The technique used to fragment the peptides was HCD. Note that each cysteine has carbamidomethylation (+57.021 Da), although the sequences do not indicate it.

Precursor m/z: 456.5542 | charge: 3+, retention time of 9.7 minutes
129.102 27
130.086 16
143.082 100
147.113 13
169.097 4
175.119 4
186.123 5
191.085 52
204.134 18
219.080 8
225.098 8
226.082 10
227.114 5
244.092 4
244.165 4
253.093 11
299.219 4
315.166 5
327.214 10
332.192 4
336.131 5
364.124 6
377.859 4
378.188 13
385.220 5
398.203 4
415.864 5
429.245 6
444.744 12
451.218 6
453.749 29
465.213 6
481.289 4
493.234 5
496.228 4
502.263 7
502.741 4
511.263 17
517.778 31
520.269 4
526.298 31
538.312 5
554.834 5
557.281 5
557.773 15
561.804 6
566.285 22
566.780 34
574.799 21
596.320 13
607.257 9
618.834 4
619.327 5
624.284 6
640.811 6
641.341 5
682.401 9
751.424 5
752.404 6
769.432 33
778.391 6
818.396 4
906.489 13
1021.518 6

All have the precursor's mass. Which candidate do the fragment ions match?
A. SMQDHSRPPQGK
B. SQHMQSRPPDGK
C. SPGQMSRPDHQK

A, namely SMQDHSRPPQGK. b and y ions matched: 14 for A, 3 for B and 2 for C.

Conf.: high, 99%
Fragment matches:
- y1, 147.113
- y2, 204.134
- y3, 332.192
- y4, 429.245
- y5, 526.298
- y6, 682.401
- y7, 769.432
- y7++, 385.220
- y8, 906.489
- y8++, 453.749
- y9, 1021.518
- y9++, 511.263
- y11++, 640.811
- b2, 219.080
- y1-H2O, 129.102
- y1-NH3, 130.086
- y2-H2O, 186.123
- y3-NH3, 315.166
- y7-H2O, 751.424
- y7-NH3, 752.404
- y8-H2O++, 444.744
- y10-H2O++, 566.285
- y10-NH3++, 566.780
- a2, 191.085
- int(HS), 225.098
- int(QD), 244.092
- int(DH), 253.093
- int(DHSR), 496.228